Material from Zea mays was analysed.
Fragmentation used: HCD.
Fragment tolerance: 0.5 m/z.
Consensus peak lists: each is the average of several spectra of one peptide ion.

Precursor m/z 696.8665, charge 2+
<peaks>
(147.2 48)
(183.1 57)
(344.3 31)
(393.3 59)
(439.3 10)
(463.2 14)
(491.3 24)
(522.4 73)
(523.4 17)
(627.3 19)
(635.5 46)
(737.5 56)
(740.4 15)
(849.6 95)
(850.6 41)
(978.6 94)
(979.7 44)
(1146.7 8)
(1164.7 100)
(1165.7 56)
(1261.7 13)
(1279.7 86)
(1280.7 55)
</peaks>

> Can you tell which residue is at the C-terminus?
K, lysine.

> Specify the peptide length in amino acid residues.
The peptide is 12 residues long.

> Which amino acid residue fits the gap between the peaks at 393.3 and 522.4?
The distance between the peaks is 129.1, which fits the residue mass of glutamate (E), 129.0.

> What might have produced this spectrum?
IDGEEITIEFVK
Estimated probability: 99%

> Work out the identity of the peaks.
147.2 (y1), 393.3 (y3), 522.4 (y4), 635.5 (y5), 849.6 (y7), 978.6 (y8), 1164.7 (y10), 1279.7 (y11), 1146.7 (y10-H2O), 1261.7 (y11-H2O), 740.4 (b7-H2O), 523.4 (y4 iso1), 850.6 (y7 iso1), 979.7 (y8 iso1), 1165.7 (y10 iso1), 1280.7 (y11 iso1)

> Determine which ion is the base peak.
The m/z 1164.7 peak is y10, meaning the last 10 residues (GEEITIEFVK), charge 1+.

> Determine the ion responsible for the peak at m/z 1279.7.
Peak m/z 1279.7 -> y11: the last 11 residues (DGEEITIEFVK), charge 1+.

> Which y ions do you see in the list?
y1, y3, y4, y5, y7, y8, y10 and y11.